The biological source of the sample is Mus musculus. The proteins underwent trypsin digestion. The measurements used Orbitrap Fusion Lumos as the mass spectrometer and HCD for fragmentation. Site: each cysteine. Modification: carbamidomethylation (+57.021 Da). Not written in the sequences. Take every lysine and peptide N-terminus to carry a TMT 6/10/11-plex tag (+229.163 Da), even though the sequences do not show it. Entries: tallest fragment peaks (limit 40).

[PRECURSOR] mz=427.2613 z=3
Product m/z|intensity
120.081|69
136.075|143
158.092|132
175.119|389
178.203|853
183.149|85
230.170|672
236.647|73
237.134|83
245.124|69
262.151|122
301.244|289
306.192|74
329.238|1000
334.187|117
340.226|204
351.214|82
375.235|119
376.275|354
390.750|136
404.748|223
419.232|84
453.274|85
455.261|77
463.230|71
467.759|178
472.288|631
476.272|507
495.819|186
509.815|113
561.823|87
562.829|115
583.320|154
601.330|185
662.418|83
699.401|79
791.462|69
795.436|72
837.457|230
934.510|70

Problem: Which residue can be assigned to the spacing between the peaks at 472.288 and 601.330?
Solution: That is a gap of 129.042, so it matches glutamate (E) (residue mass 129.043).

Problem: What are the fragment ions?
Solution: 175.12 = y1+ | 262.15 = y2+ | 375.24 = y3+ | 472.29 = y4+ | 236.65 = y4++ | 601.33 = y5+ | 476.27 = y8++ | 329.24 = b1+ | 340.23 = b4++ | 404.75 = b5++ | 453.27 = b6++ | 509.82 = b7++ | 158.09 = y1-NH3+ | 245.12 = y2-NH3+ | 455.26 = y4-NH3+ | 583.32 = y5-H2O+ | 837.46 = y7-NH3+ | 419.23 = y7-NH3++ | 934.51 = y8-NH3+ | 467.76 = y8-NH3++ | 662.42 = b4-NH3+ | 791.46 = b5-NH3+ | 301.24 = a1+ | 351.21 = int. PPR | 230.17 = cleaved tag

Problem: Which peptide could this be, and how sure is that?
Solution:
1. VPPREPLSR, probability 99%

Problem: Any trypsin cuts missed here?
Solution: 1 altogether: after R4.